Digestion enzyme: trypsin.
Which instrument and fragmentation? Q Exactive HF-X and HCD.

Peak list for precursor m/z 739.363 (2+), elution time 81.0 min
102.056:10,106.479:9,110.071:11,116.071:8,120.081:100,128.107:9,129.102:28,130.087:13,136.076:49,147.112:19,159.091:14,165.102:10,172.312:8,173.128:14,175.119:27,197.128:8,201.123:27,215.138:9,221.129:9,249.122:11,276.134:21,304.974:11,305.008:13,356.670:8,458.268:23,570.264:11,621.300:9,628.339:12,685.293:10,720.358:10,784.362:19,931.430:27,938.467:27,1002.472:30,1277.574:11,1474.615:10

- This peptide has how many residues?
  Residues: 12.

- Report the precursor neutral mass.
  Taking the proton mass 1.00728 off the m/z and then multiplying by 2 gives 1476.711 Da.

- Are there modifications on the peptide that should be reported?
  Yes, the peptide is modified: oxidation on M10.

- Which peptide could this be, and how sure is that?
  VTFQAFVDFM(+15.99)TR - 0.99

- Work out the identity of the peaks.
    120.081 immonium F
  173.128 a2
  175.119 y1
  201.123 b2
  221.129 int(TF-CO)
  249.122 int(TF)
  276.134 int(FQ)
  570.264 y4
  621.300 y5-CH4SO
  685.293 y5
  784.362 y6
  931.430 y7
  938.467 y8-CH4SO
  1002.472 y8
  1277.574 y10

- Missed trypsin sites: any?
  No.

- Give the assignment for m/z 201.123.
  m/z 201.123 is identified as b2, representing the first 2 residues (VT), charge 1+.

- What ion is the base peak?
  The peak at m/z 120.081 belongs to immonium F, i.e. the immonium ion of phenylalanine.